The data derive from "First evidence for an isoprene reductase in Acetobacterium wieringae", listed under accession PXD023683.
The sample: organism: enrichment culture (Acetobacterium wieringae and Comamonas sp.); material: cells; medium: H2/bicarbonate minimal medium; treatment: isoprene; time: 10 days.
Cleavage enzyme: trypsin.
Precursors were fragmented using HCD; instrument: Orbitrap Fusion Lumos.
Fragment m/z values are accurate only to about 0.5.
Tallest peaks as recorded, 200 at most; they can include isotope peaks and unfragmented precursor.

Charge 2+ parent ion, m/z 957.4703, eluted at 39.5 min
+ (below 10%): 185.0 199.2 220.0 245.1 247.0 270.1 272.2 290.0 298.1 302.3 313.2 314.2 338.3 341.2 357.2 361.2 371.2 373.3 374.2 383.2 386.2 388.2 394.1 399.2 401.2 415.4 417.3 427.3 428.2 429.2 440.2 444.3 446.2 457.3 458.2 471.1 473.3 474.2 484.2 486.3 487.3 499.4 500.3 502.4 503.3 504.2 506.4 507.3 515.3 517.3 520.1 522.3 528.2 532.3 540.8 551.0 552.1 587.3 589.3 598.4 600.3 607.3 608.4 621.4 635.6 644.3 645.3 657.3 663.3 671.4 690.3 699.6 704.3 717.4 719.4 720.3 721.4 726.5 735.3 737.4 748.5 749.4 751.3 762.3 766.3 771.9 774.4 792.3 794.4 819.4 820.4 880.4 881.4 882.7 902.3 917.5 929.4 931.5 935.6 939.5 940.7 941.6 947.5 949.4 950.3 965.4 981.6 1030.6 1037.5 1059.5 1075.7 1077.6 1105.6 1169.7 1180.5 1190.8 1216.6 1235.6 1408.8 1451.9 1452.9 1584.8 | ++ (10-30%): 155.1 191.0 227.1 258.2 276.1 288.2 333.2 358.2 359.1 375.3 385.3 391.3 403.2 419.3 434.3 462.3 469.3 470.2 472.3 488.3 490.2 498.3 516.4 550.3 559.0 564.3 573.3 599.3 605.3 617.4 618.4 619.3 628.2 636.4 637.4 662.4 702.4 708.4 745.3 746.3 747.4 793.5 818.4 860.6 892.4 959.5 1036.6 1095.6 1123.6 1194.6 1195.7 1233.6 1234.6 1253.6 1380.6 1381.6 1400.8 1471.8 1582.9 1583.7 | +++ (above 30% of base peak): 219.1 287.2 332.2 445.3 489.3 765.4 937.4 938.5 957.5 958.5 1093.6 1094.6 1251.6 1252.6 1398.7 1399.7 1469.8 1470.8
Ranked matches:
* SMIIAFGTGVGDEFNVEK | 99%
Chemical formula: C85H132N20O28S
Mass error: +1.0 ppm
Backbone bonds with an ion: 15 of 17
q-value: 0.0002
Measured neutral mass: 1912.926 Da
Peak annotations:
* 191.0 = a2
* 219.1 = b2
* 258.2 = y2-H2O
* 276.1 = y2
* 332.2 = b3
* 358.2 = y3-NH3
* 375.3 = y3
* 417.3 = a4
* 427.3 = b4-H2O
* 445.3 = b4
* 446.2 = b4 M+1
* 472.3 = y4-NH3
* 488.3 = a5
* 489.3 = y4
* 490.2 = y4 M+1
* 498.3 = b5-H2O
* 499.4 = b5-H2O M+1
* 516.4 = b5
* 517.3 = b5 M+1
* 636.4 = y5
* 702.4 = b7-H2O
* 765.4 = y6
* 766.3 = y6 M+1
* 793.5 = a8
* 880.4 = y7
* 937.4 = y8
* 938.5 = y8 M+1
* 1036.6 = y9
* 1037.5 = y9 M+1
* 1093.6 = y10
* 1094.6 = y10 M+1
* 1194.6 = y11
* 1195.7 = y11 M+1
* 1233.6 = y12-H2O
* 1234.6 = y12-NH3
* 1235.6 = y12-NH3 M+1
* 1251.6 = y12
* 1252.6 = y12 M+1
* 1398.7 = y13
* 1399.7 = y13 M+1
* 1469.8 = y14
* 1470.8 = y14 M+1
* 1582.9 = y15
* 1583.7 = y15 M+1